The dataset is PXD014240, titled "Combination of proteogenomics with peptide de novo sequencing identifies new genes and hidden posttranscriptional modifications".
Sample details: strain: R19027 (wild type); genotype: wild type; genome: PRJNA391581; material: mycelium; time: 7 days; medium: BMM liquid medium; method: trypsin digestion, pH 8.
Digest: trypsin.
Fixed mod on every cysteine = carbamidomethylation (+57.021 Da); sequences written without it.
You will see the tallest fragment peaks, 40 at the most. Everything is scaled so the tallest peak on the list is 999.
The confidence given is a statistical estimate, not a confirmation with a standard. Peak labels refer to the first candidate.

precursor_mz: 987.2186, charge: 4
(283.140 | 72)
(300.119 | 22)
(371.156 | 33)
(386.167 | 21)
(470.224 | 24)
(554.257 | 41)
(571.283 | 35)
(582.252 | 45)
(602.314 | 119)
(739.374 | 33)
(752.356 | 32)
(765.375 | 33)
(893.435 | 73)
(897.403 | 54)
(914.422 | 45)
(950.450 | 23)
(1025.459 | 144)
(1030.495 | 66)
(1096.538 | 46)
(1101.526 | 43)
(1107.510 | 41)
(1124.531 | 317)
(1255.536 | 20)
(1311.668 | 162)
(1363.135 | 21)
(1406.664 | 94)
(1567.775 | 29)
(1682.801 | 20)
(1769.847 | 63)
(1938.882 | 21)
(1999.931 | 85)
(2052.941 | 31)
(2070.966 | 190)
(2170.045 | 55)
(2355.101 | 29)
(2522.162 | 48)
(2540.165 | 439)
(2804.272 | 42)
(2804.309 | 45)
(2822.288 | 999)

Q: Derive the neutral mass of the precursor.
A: By the relation M = (m/z − 1.00728) × 4, M is 3944.845 Da.

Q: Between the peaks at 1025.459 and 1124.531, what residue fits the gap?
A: gap=99.072; residue=valine (V); residue mass=99.068

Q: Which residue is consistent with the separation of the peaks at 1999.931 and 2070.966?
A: Gap 71.035: alanine (A), residue mass 71.037.

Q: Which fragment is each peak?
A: 602.314: y6; 765.375: y7 +Y; 893.435: y9 +GA; 1030.495: y10 +H; 1101.526: y11 +A; 1311.668: y13 +PI; 1567.775: y15 +QQ; 1682.801: y16 +N(+0.98); 1769.847: y17 +S; 1999.931: y19 +TE; 2070.966: y20 +A; 2170.045: y21 +V; 2540.165: y25; 1363.135: y28++ +GGA; 2822.288: y29 +P; 386.167: b4; 571.283: b6 +GK; 897.403: b9 +PND; 1025.459: b10 +Q; 1124.531: b11 +V; 1406.664: b15; 752.356: b16++ +P; 2052.941: y20-H2O; 2522.162: y25-H2O; 2804.309: y29-H2O; 554.257: b6-NH3; 1107.510: b11-NH3; 1096.538: a11; 283.140: internal PGGA; 300.119: internal PSD; 371.156: internal APSD; 470.224: internal PSDAV

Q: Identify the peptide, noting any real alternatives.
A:
- AGQEGKPNDQVPGGAPSDAVATESN(+0.98)QQPIAHGAYPGTAEK (90%)